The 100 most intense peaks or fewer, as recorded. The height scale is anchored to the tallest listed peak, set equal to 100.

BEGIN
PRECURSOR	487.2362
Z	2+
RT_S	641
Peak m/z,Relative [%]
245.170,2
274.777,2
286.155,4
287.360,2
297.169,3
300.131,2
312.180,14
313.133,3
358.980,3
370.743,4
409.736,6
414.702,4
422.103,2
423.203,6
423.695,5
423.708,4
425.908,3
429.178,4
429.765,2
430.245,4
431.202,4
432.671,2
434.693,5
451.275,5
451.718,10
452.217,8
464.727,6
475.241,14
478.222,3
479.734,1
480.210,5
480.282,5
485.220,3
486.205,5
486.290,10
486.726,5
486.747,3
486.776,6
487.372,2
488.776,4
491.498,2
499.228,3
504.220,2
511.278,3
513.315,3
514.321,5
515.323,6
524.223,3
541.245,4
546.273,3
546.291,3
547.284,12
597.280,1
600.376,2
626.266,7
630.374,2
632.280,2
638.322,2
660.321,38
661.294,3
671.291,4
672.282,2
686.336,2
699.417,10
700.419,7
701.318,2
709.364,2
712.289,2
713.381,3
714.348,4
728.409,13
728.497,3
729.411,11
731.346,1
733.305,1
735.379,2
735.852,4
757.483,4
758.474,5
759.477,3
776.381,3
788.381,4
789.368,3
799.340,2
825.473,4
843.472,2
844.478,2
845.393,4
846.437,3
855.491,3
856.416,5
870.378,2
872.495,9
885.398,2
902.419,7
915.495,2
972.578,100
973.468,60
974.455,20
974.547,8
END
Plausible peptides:
1. AGGGANAYHR, probability 99%
Elemental formula: C40H60N16O13 | Monoisotopic mass: 972.4526 Da | Precursor error: +5.4 ppm | Share of listed intensity explained: 21% | Bond coverage: 9 of 9 | Species: Chlamydomonas reinhardtii | Precursor neutral mass: 972.458 Da
Peak identities: 312.180 y2, 475.241 y3, 546.273 y4, 660.321 y5, 731.346 y6, 788.381 y7, 845.393 y8, 423.203 y8(2+), 902.419 y9, 451.718 y9(2+), 499.228 b7, 799.340 b9, 885.398 y9-NH3, 478.222 precursor-H2O(2+), 300.131 GGAN internal, 486.205 NAYH internal, 423.708 y8(2+) M+1, 452.217 y9(2+) M+1

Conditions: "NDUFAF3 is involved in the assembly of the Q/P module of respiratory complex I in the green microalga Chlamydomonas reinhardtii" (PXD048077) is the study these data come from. The specimen is from Chlamydomonas reinhardtii. Sample details: material: purified mitochondria; extract: immunoprecipitation eluate. Peptides were generated by digestion with trypsin. Instrument | Q Exactive.